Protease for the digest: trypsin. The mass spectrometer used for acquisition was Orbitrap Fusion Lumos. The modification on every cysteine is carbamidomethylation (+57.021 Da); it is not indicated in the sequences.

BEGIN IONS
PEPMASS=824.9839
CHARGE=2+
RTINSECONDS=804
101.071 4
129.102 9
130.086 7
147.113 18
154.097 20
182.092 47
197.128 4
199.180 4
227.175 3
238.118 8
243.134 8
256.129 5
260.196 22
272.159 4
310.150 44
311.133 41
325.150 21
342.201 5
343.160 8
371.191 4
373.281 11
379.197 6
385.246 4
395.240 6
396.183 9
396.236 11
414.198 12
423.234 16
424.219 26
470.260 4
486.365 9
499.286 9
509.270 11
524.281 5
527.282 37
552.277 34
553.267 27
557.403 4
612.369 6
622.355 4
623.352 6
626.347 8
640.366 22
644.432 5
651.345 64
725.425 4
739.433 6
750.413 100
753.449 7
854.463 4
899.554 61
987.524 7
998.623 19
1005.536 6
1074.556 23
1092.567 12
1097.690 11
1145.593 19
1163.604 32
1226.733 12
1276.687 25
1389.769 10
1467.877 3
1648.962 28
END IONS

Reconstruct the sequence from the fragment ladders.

In neutral form, the 2+ precursor at m/z 824.9839 has a mass of 1647.953 Da.

The y ions, taken from the C-terminus, build up from water plus a proton (19.018):
y1 147.113: +128.095 = K
y2 260.196: +113.083 = L/I
y3 373.281: +113.085 = L/I
y4 486.365: +113.084 = L/I
y5 557.403: +71.038 = A
y6 644.432: +87.029 = S
y ion 899.554: +255.122 = an unread stretch
y ion 998.623: +99.069 = V
y ion 1097.690: +99.067 = V
Intact peptide (MH+) less the final y ion: 551.27 = an unread stretch

The b series is read from the N-terminus and starts from a proton (1.007):
b ion 311.133: +310.126 = a gap (could be F + Y, in either order)
b ion 424.219: +113.086 = L/I
b ion 552.277: +128.058 = Q
b ion 651.345: +99.068 = V
b ion 750.413: +99.068 = V
b ion 1005.536: +255.123 = an unread stretch
b ion 1092.567: +87.031 = S
b ion 1163.604: +71.037 = A
b ion 1276.687: +113.083 = L/I
b ion 1389.769: +113.082 = L/I
From: last b ion; to: whole peptide (MH+ - H2O); difference: 241.18 = a gap (could be K + L/I, in either order)

Result: [310.126]LQVV[255.123]SALLLK, incomplete where a mass is shown. L is written for L/I.

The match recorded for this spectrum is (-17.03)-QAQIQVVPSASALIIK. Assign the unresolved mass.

310.126 Da is (-17.03)-QAQ, whose residues add up to 310.128.
255.123 Da is PSA, whose residues add up to 255.122.
Whole peptide: calculated 1647.956 Da, measured 1647.953.

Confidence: 99%
Fragment ions:
* 147.113 = y1
* 260.196 = y2
* 373.281 = y3
* 486.365 = y4
* 557.403 = y5
* 644.432 = y6
* 899.554 = y9
* 998.623 = y10
* 1097.690 = y11
* 311.133 = b3
* 424.219 = b4
* 552.277 = b5
* 651.345 = b6
* 750.413 = b7
* 1005.536 = b10
* 1092.567 = b11
* 1163.604 = b12
* 1276.687 = b13
* 1389.769 = b14
* 129.102 = y1-H2O
* 130.086 = y1-NH3
* 987.524 = b10-H2O
* 1074.556 = b11-H2O
* 1145.593 = b12-H2O
* 524.281 = a5
* 623.352 = a6
* 1648.962 = parent
* 197.128 = internal-VP
* 199.180 = internal-LI-CO
* 227.175 = internal-LI
* 238.118 = internal-PSA-H2O
* 256.129 = internal-PSA
* 272.159 = internal-SAL
* 343.160 = internal-PSAS
* 385.246 = internal-SALI
* 414.198 = internal-PSASA
* 527.282 = internal-PSASAL
* 101.071 = imm. Q